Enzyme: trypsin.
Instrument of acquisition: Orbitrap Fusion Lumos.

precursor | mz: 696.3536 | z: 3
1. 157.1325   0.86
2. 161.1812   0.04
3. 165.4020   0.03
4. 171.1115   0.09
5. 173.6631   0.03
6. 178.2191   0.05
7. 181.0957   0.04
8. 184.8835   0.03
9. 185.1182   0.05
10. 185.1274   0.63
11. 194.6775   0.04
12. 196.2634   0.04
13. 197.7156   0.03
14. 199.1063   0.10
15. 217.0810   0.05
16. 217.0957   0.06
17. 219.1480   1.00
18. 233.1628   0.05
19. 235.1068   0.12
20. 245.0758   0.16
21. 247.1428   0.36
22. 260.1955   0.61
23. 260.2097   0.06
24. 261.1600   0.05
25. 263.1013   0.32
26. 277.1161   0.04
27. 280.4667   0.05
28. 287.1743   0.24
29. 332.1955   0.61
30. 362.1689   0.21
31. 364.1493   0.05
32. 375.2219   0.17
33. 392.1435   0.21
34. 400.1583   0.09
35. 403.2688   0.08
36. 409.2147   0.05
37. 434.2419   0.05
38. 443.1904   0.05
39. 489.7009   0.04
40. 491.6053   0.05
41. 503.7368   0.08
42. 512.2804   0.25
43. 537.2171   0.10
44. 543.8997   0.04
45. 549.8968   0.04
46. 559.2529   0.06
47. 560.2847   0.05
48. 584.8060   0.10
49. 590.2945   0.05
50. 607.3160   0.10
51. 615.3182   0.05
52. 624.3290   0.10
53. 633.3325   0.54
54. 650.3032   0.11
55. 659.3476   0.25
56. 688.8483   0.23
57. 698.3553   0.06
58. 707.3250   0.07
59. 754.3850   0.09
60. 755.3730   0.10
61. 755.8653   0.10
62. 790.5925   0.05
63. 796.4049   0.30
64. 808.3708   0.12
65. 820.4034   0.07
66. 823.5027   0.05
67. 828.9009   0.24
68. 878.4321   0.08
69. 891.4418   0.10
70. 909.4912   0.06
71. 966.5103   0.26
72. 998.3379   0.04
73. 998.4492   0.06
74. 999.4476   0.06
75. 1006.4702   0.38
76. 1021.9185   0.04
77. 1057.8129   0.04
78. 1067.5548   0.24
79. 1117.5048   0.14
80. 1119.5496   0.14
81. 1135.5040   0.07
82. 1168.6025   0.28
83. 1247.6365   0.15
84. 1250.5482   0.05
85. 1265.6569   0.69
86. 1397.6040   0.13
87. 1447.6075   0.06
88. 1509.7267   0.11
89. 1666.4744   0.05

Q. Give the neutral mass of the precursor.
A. The expression (m/z − 1.00728) × 3 evaluates to 2086.039 Da.

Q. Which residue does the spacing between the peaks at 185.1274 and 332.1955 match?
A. The spacing of 147.0681 matches phenylalanine (F), whose residue mass is 147.0684.

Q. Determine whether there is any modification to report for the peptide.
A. No modification to report.

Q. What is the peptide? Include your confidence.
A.
  ALFVFDEPTTGLHFHDIK, 0.99

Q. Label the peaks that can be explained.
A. y(2) (260.1955), y(3) (375.2219), y(4) (512.2804), y(5) (659.3476), y(6) (796.4049), y(7) (909.4912), y(8) (966.5103), y(9) (1067.5548), y(10) (1168.6025), y(10)(2+) (584.8060), y(11) (1265.6569), y(11)(2+) (633.3325), y(13) (1509.7267), y(13)(2+) (755.3730), y(14)(2+) (828.9009), y(15)(2+) (878.4321), b(2) (185.1274), b(3) (332.1955), y(11)-H2O (1247.6365), y(11)-H2O(2+) (624.3290), y(12)-H2O(2+) (688.8483), a(2) (157.1325), GL internal (171.1115), PT-H2O internal (181.0957), PT internal (199.1063), DE-CO internal (217.0810), FV-CO internal (219.1480), LF-CO internal (233.1628), FD-CO internal (235.1068), DE internal (245.0758), FV internal (247.1428), LF internal (261.1600), FD internal (263.1013), VFD internal (362.1689), FDE internal (392.1435), FHD internal (400.1583), TGLH internal (409.2147), HFHD internal (537.2171), PTTGLH internal (607.3160)

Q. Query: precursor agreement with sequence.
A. Error -6.4 ppm vs. calculated m/z 696.3581.

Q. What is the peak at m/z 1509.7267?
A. What appears at m/z 1509.7267 is y(13), namely the last 13 residues (DEPTTGLHFHDIK), charge 1+.

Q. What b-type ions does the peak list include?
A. b2 and b3.

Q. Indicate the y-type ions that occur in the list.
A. y2, y3, y4, y5, y6, y7, y8, y9, y10, y11, y13, y14 and y15.